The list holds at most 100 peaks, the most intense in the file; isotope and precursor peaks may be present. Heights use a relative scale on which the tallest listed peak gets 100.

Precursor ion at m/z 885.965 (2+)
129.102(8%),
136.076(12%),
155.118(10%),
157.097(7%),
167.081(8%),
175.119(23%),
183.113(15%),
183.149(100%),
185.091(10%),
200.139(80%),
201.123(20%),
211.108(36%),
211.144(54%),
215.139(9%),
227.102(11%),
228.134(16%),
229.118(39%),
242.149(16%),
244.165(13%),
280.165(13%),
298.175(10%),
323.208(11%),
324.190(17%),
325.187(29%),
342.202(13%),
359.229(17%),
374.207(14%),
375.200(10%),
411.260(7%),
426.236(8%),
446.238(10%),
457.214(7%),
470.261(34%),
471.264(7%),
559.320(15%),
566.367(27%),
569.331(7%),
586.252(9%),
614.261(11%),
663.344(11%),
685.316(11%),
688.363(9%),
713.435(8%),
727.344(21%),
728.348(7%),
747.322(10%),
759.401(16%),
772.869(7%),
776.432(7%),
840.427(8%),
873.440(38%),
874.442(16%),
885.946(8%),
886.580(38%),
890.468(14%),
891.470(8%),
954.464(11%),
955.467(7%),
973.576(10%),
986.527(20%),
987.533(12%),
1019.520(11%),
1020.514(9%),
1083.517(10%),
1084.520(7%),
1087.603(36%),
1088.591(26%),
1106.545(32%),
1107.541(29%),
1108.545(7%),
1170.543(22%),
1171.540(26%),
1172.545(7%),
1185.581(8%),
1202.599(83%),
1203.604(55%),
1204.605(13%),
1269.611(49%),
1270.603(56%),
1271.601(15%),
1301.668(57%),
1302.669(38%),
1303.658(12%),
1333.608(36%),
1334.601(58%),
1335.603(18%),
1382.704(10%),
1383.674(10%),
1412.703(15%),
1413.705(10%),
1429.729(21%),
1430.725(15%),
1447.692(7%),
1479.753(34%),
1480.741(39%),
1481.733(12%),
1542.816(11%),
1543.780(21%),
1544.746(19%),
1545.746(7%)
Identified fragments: 175.119 y1 +R; 375.200 y3 +AE; 446.238 y4 +A; 559.320 y5 +L; 688.363 y6 +E; 759.401 y7 +A; 873.440 y8 +N; 986.527 y9 +L; 1202.599 y11 +DT; 1301.668 y12 +V; 1429.729 y13 +Q; 1542.816 y14 +L; 229.118 b2 +[Delta:H(2)C(2)]-TT; 342.202 b3 +L; 470.261 b4 +Q; 569.331 b5 +V; 1185.581 y11-NH3; 1412.703 y13-NH3; 211.108 b2-H2O; 324.190 b3-H2O; 201.123 a2; 471.264 b4 iso1; 874.442 y8 iso1; 987.533 y9 iso1; 1203.604 y11 iso1; 1204.605 y11 iso2; 1302.669 y12 iso1; 1413.705 y13-NH3 iso1; 1430.725 y13 iso1
Candidate sequences:
1. [Delta:H(2)C(2)]-TTLQVDTLNAELAAER (probable)
Modified residues: an acetaldehyde adduct on the N-terminus; Monoisotopic mass: 1769.9159 Da; Intensity explained: 33%; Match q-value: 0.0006; Observed mass: 1769.915 Da; Residues the ladder does not order: T1-T2, D6-T7, A14-E15

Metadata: The digesting enzyme was trypsin. Instrument = Orbitrap Fusion Lumos; fragmentation = HCD.